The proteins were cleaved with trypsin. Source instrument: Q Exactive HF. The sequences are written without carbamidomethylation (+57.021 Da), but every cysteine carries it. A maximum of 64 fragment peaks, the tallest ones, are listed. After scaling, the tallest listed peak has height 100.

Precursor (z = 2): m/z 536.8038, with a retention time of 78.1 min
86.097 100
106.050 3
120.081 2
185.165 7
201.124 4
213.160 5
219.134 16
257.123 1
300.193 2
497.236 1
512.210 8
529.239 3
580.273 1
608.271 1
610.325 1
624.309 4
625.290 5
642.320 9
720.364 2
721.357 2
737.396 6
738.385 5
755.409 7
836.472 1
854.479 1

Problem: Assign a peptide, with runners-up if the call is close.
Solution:
1) QQTNGLLVLS (99%)

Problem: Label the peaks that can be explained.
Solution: {"L/I immonium": 86.10, "y2": 219.13, "b6": 642.32, "b5-NH3": 512.21, "int. LV-CO": 185.17, "b7": 755.41, "b7-H2O": 737.40, "int. LV": 213.16, "b6-NH3": 625.29, "b7-NH3": 738.39, "y2-H2O": 201.12, "b6-H2O": 624.31, "b5": 529.24, "y1": 106.05, "y3-H2O": 300.19, "b8-H2O": 836.47, "b2": 257.12, "b8": 854.48}

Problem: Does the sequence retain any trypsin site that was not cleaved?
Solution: No missed sites.

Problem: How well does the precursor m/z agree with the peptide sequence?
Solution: The mass error is +0.6 ppm, as the calculated m/z is 536.8035.

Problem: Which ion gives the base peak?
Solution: Peak at m/z 86.097, assigned L/I immonium: the immonium ion of leucine or isoleucine.

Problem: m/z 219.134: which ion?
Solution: That's y2 at m/z 219.134, in other words the last 2 residues (LS), charge 1+.